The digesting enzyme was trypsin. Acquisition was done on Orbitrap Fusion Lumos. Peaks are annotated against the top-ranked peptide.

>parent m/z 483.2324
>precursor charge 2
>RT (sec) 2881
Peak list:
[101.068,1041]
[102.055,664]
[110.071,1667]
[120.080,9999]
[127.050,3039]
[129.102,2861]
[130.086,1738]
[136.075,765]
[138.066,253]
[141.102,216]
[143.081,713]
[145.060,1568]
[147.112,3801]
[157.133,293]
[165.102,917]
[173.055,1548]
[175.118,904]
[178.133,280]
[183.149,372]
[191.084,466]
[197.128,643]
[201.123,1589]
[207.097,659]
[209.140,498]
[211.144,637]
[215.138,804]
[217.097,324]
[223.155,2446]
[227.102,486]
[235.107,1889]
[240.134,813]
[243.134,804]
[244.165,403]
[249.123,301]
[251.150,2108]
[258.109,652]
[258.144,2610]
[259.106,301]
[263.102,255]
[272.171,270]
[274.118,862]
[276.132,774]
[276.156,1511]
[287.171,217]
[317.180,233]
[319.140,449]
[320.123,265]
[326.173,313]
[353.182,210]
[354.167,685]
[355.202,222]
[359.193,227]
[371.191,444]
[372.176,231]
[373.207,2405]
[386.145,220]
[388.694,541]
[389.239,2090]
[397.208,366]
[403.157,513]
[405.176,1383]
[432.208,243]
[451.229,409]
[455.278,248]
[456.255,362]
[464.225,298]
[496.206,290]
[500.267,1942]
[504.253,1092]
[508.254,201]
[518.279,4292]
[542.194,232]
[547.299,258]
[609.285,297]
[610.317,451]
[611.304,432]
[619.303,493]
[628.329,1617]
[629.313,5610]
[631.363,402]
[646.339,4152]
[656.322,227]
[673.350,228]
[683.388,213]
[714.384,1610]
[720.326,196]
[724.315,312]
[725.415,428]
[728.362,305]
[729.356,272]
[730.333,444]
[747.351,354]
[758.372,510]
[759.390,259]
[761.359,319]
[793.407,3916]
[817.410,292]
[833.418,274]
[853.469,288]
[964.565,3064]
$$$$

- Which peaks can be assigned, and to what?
  147.112: y1, 276.156: y2, 389.239: y3, 518.279: y4, 646.339: y5, 793.407: y6, 397.208: y6++, 173.055: b2, 320.123: b3, 129.102: y1-H2O, 130.086: y1-NH3, 258.144: y2-H2O, 500.267: y4-H2O, 628.329: y5-H2O, 629.313: y5-NH3, 388.694: y6-NH3++, 145.060: a2, 215.138: internal EL-CO, 235.107: internal DF-CO, 243.134: internal EL, 258.109: internal QE, 263.102: internal DF, 276.132: internal FQ, 353.182: internal QEL-H2O, 354.167: internal ELE-H2O, 371.191: internal QEL, 372.176: internal ELE, 405.176: internal FQE, 102.055: imm. E, 120.080: imm. F

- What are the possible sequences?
  GDFQELEK 99%